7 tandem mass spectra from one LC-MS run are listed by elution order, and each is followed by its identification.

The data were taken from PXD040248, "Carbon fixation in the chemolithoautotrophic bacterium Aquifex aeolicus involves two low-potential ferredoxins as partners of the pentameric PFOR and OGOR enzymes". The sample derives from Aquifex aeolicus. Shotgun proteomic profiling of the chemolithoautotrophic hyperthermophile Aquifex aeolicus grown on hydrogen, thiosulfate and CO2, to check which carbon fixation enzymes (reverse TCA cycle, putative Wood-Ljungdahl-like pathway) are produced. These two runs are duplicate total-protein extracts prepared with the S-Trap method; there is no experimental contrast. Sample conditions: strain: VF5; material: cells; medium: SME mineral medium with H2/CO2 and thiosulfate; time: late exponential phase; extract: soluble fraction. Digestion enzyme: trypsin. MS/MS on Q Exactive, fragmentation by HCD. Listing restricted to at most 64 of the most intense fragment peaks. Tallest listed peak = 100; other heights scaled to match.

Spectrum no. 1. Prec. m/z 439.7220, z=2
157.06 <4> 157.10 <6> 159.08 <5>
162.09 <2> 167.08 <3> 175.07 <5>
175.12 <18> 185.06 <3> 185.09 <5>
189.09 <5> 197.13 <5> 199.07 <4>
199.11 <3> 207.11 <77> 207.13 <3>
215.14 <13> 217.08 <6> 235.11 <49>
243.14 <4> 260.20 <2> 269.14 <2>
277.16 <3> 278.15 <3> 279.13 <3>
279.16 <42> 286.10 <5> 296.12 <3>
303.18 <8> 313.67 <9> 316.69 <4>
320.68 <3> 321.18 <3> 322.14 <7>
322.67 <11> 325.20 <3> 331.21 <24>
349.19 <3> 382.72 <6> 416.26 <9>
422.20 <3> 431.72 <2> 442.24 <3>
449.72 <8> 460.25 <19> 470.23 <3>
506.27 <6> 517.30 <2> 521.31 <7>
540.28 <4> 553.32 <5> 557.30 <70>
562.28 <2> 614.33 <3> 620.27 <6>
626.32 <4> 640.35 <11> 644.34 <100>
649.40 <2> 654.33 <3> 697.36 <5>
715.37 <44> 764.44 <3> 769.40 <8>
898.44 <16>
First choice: YASPEGVR
ID confidence: 0.99
Interpreted peaks: 157.10 GV internal; 159.08 AS internal; 167.08 SP-H2O internal; 175.12 y1; 185.09 SP internal; 207.11 a2; 235.11 b2; 279.16 y5^2; 313.67 y6-H2O^2; 322.14 b3; 322.67 y6^2; 331.21 y3; 349.19 y7-H2O^2; 442.24 y4-H2O; 460.25 y4; 540.28 y5-NH3; 557.30 y5; 626.32 y6-H2O; 644.34 y6; 697.36 y7-H2O; 715.37 y7

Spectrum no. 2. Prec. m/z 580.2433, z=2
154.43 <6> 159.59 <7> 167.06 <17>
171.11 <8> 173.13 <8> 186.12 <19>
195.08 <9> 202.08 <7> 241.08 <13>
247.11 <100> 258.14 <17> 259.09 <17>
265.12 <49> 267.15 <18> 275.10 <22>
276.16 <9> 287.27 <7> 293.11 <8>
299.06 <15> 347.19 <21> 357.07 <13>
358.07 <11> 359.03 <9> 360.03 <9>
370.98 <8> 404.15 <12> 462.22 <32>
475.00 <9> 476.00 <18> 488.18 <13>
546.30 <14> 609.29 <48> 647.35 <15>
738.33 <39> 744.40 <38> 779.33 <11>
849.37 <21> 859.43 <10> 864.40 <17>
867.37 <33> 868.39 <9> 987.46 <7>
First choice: EYEEFDAEK
ID confidence: 0.99
Interpreted peaks: 241.08 EE-H2O internal; 258.14 y2-H2O; 259.09 EE internal; 265.12 a2; 275.10 b2-H2O; 276.16 y2; 293.11 b2; 347.19 y3; 404.15 b3-H2O; 462.22 y4; 609.29 y5; 738.33 y6; 867.37 y7
Further peaks fit a co-eluting peptide: NVKYPM[+15.9949]GADPTGQVSR, 3+, precursor 579.29. Ions: 546.30 y5; 647.35 y6; 744.40 y7; 859.43 y8

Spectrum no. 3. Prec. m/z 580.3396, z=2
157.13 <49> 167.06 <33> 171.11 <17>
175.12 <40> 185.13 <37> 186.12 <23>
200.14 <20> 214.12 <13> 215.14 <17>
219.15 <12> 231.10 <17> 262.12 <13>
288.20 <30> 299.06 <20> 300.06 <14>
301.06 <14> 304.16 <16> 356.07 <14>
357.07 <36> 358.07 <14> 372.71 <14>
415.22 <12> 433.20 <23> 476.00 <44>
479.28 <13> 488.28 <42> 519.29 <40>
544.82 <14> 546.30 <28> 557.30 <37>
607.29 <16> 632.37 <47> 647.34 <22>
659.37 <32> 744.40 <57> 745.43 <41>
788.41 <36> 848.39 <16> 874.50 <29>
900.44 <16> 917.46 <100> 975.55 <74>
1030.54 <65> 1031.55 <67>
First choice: ALTEILESKR
ID confidence: 0.99
Interpreted peaks: 157.13 a2; 175.12 y1; 185.13 b2; 415.22 b4; 479.28 y8-H2O^2; 488.28 y8^2; 519.29 y4; 544.82 y9^2; 632.37 y5; 874.50 y7; 975.55 y8

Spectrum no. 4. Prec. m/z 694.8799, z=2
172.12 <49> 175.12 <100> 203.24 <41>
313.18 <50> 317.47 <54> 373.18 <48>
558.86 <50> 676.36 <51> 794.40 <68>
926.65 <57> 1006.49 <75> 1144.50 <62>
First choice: LIRPDEEYVVR
ID confidence: 0.90
Interpreted peaks: 175.12 y1; 794.40 y6; 1006.49 y8

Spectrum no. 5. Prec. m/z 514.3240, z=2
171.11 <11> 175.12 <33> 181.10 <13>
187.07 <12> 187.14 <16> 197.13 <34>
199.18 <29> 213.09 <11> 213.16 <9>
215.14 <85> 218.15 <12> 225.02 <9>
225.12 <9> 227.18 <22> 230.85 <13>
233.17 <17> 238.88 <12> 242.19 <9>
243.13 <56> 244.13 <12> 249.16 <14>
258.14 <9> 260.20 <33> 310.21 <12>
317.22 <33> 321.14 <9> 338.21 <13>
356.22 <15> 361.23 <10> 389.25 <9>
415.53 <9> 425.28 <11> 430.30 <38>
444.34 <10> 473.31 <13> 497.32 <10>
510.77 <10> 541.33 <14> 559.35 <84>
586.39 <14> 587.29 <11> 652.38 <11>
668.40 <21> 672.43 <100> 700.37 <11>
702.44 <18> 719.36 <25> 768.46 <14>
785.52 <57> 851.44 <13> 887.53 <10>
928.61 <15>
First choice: ELIIELGLK
ID confidence: 0.99
Interpreted peaks: 171.11 LG internal; 199.18 LI-CO internal; 215.14 a2; 225.12 b2-H2O; 227.18 LI internal; 242.19 y2-H2O; 243.13 b2; 260.20 y2; 317.22 y3; 338.21 b3-H2O; 356.22 b3; 430.30 y4; 541.33 y5-H2O; 559.35 y5; 672.43 y6; 785.52 y7

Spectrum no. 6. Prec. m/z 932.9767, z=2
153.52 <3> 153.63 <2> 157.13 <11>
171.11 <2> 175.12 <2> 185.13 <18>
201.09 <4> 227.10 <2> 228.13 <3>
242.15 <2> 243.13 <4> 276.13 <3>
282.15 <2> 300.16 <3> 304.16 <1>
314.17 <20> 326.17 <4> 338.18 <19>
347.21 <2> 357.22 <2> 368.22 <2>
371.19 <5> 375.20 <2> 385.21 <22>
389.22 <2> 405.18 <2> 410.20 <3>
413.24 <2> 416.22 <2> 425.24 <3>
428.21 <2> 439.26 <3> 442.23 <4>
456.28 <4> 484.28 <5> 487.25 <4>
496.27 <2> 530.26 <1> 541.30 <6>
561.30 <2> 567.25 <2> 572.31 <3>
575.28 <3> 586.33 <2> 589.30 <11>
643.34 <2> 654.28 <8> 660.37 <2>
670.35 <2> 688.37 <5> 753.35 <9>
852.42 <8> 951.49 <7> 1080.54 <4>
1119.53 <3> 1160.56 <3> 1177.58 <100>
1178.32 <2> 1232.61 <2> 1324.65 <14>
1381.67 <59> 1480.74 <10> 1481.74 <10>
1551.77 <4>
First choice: ALEAVGFPEVVVSNDYR
ID confidence: 0.99
Interpreted peaks: 157.13 a2; 171.11 AV internal; 175.12 y1; 185.13 b2; 201.09 EA internal; 227.10 PE internal; 228.13 AVG internal; 243.13 LE internal; 282.15 EAV-H2O internal; 300.16 EAV internal; 304.16 VGF internal; 314.17 b3; 326.17 PEV internal; 338.18 y2; 357.22 a4; 375.20 AVGF internal; 385.21 b4; 413.24 LEAV internal; 425.24 PEVV internal; 456.28 a5; 484.28 b5; 541.30 b6; 567.25 y4; 589.30 y10^2; 654.28 y5; 660.37 a7; 670.35 b7-H2O; 688.37 b7; 753.35 y6; 852.42 y7; 951.49 y8; 1080.54 y9; 1160.56 y10-NH3; 1177.58 y10; 1324.65 y11; 1381.67 y12; 1480.74 y13; 1481.74 y13 iso1; 1551.77 y14

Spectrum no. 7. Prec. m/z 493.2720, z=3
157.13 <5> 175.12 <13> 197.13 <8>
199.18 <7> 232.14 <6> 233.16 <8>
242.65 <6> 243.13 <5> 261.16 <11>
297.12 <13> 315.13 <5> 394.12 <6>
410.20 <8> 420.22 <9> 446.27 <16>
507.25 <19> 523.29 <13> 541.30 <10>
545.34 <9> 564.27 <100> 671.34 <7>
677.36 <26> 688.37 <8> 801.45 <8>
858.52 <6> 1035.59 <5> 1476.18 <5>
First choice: EGQLLFLIGSSTGR
ID confidence: 0.99
Interpreted peaks: 175.12 y1; 232.14 y2; 233.16 LF-CO internal; 261.16 LF internal; 297.12 b3-H2O; 315.13 b3; 410.20 b4-H2O; 420.22 y4; 507.25 y5; 523.29 b5-H2O; 541.30 b5; 564.27 y6; 671.34 b6-NH3; 677.36 y7; 688.37 b6; 801.45 b7